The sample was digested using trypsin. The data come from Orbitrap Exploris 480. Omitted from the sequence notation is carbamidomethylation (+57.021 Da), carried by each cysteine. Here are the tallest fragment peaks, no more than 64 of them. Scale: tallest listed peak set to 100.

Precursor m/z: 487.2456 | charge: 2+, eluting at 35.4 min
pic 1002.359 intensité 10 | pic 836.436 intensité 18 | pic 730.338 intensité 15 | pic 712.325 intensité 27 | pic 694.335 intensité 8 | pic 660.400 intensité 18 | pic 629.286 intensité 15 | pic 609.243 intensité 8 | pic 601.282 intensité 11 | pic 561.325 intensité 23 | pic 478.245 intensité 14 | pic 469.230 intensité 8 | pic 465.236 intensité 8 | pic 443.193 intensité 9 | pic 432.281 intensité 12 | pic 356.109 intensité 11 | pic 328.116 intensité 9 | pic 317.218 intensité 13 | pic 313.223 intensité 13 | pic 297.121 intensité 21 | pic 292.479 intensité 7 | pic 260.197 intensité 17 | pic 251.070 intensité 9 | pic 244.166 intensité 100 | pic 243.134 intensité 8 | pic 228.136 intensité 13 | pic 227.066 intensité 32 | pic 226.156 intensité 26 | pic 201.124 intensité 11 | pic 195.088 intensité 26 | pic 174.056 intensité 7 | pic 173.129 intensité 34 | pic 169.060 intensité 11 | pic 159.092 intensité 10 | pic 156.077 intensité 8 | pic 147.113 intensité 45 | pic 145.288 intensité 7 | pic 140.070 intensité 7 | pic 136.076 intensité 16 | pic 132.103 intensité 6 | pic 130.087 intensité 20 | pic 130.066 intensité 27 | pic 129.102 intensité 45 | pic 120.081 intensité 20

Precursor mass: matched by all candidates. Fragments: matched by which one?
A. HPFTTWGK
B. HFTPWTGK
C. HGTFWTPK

C
For the b and y ions, the match counts are 2 for A, 2 for B and 6 for C.

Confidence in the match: 0.99
Fragment assignments:
120.081	imm F
129.102	y1-H2O+
130.087	y1-NH3+
147.113	y1+
159.092	imm W
195.088	b2+
226.156	y2-H2O+
244.166	y2+
478.245	precursor-H2O++
629.286	b5+
712.325	b6-H2O+
730.338	b6+
836.436	y7+